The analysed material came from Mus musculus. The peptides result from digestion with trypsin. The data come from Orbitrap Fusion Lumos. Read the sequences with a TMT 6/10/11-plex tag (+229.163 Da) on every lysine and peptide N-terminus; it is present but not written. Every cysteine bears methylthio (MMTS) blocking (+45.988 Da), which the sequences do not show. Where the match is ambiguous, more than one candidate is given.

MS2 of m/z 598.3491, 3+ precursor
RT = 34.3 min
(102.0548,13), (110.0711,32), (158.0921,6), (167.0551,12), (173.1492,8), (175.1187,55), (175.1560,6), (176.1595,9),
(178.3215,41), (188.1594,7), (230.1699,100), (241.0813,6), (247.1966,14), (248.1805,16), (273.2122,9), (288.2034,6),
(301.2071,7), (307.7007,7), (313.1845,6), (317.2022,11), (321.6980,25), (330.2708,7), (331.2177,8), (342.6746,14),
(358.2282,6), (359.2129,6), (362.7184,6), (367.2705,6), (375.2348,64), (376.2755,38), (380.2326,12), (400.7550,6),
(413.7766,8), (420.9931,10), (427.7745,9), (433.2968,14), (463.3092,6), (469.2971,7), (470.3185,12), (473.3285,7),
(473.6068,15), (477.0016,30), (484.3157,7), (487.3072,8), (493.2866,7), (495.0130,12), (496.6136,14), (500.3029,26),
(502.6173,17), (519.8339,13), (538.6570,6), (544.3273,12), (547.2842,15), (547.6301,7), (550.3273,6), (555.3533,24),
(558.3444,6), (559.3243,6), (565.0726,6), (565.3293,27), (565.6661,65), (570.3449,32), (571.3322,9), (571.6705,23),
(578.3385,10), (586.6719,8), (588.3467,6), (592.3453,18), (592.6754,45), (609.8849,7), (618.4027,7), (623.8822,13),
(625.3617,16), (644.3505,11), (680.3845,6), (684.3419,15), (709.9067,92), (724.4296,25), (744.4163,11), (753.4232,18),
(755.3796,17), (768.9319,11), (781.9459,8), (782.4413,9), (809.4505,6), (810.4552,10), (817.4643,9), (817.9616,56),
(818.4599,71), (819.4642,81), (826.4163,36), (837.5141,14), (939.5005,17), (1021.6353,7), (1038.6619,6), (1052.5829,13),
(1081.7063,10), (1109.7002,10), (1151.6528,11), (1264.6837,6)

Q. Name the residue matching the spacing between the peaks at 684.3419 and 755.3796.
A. A residue mass of 71.0371, that of alanine (A), matches the observed gap of 71.0377.

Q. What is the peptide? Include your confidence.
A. {"AGQRVLIAAHGN(+0.98)SLR": 0.99}

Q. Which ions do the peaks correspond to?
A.
m/z 175.1187: y1 +R
m/z 288.2034: y2 +L
m/z 375.2348: y3 +S
m/z 547.2842: y5 +GN(+0.98)
m/z 684.3419: y6 +H
m/z 342.6746: y6^2+
m/z 755.3796: y7 +A
m/z 826.4163: y8 +A
m/z 939.5005: y9 +I
m/z 1052.5829: y10 +L
m/z 1151.6528: y11 +V
m/z 301.2071: b1 +A
m/z 358.2282: b2 +G
m/z 321.6980: b4^2+ +QR
m/z 427.7745: b6^2+ +VL
m/z 484.3157: b7^2+ +I
m/z 1038.6619: b8 +A
m/z 519.8339: b8^2+
m/z 1109.7002: b9 +A
m/z 555.3533: b9^2+
m/z 623.8822: b10^2+ +H
m/z 709.9067: b12^2+ +GN(+0.98)
m/z 753.4232: b13^2+ +S
m/z 158.0921: y1-NH3
m/z 625.3617: b4-NH3
m/z 313.1845: b4-NH3^2+
m/z 724.4296: b5-NH3
m/z 362.7184: b5-NH3^2+
m/z 837.5141: b6-NH3
m/z 1021.6353: b8-NH3
m/z 744.4163: b13-H2O^2+
m/z 273.2122: a1
m/z 1081.7063: a9
m/z 592.3453: parent-H2O^3+
m/z 592.6754: parent-NH3^3+
m/z 110.0711: H immonium
m/z 230.1699: intact tag

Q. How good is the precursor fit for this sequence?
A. A theoretical m/z of 598.3496 puts the error at -0.9 ppm.

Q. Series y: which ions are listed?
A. y1, y2, y3, y5, y6, y7, y8, y9, y10 and y11.

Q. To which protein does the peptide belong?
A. Phosphoglycerate mutase 2 (Pgam2, O70250), residues 177 to 191.

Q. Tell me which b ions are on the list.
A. b1, b2, b4, b6, b7, b8, b9, b10, b12 and b13.